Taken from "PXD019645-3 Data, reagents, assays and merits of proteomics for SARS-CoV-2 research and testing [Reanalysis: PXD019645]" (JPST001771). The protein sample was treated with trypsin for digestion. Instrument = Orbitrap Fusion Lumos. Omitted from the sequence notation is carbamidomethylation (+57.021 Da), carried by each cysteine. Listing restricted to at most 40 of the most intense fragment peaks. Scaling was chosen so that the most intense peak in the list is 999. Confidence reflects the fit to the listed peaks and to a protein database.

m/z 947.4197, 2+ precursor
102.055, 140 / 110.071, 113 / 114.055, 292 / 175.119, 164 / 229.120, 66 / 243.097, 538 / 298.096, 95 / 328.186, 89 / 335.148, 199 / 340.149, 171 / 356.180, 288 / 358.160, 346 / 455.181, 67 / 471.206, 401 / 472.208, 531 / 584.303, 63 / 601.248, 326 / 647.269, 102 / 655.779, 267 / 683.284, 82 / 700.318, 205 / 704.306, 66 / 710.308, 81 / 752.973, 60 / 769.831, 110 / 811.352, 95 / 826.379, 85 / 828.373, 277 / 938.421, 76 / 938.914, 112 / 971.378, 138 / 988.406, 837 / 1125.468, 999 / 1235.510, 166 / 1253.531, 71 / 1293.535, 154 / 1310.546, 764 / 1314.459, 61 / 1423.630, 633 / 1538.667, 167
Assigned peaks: 175.119 -> y1 +R | 335.148 -> y2 +C | 472.208 -> y3 +H | 601.248 -> y4 +E | 700.318 -> y5 +V | 828.373 -> y6 +Q | 988.406 -> y7 +C | 1125.468 -> y8 +H | 1253.531 -> y9 +Q | 1310.546 -> y10 +G | 655.779 -> y10^2+ | 1423.630 -> y11 +I | 1538.667 -> y12 +D | 769.831 -> y12^2+ | 826.379 -> y13^2+ +L | 114.055 -> b1 +[+42.0106]-A | 243.097 -> b2 +E | 356.180 -> b3 +L | 471.206 -> b4 +D | 455.181 -> y3-NH3 | 683.284 -> y5-NH3 | 811.352 -> y6-NH3 | 971.378 -> y7-NH3 | 1235.510 -> y9-H2O | 1293.535 -> y10-NH3 | 647.269 -> y10-NH3^2+ | 328.186 -> a3 | 938.421 -> prec-H2O^2+ | 938.914 -> prec-NH3^2+ | 229.120 -> internal LD | 298.096 -> internal HC | 340.149 -> internal ELD-H2O | 358.160 -> internal ELD | 102.055 -> imm E | 110.071 -> imm H
Peptide call: [+42.0106]-AELDIGQHCQVEHCR - firm, 99%
Chemical formula: C76H120N26O27S2
Explained intensity: 97%
Bonds covered: 14 of 14
Order taken from the database: none